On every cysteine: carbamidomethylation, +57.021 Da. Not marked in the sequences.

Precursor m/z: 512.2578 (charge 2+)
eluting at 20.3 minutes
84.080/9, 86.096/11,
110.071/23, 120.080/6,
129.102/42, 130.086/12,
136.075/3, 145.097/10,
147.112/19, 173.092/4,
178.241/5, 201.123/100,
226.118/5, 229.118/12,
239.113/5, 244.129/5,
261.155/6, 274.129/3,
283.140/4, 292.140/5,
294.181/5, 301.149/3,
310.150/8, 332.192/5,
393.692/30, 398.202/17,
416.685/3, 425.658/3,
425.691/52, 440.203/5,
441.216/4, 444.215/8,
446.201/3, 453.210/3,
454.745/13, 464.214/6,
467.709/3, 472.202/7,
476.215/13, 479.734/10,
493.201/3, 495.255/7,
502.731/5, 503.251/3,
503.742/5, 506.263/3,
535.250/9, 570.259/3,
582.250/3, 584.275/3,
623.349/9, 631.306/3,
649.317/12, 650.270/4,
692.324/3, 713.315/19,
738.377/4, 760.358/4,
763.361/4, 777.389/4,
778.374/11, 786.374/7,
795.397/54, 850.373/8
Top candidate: DIGDKYANK
Reliability: confident, 99%
Mods: none
Theoretical neutral mass: 1022.5033 Da
Bond coverage: 8 of 8
Neutral mass: 1022.501 Da
Annotated peaks: 147.112 (y1), 261.155 (y2), 332.192 (y3), 495.255 (y4), 623.349 (y5), 738.377 (y6), 795.397 (y7), 398.202 (y7^2), 454.745 (y8^2), 229.118 (b2), 692.324 (b6), 763.361 (b7), 129.102 (y1-H2O), 130.086 (y1-NH3), 244.129 (y2-NH3), 777.389 (y7-H2O), 778.374 (y7-NH3), 201.123 (a2), 503.251 (p-H2O^2), 503.742 (p-NH3^2), 301.149 (internal GDK), 464.214 (internal GDKY), 84.080 (immonium K-NH3), 86.096 (immonium L/I), 136.075 (immonium Y)

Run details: The origin of the sample is Prevotella intermedia ATCC 25611 = DSM 20706. Recorded for this sample: strain: ATCC 25611; medium: brain-heart infusion and tryptic soy broth with hemin, vitamin K and cysteine; time: 24 h growth. The proteins underwent trypsin digestion. Recorded with HCD fragmentation (instrument: Orbitrap Fusion Lumos).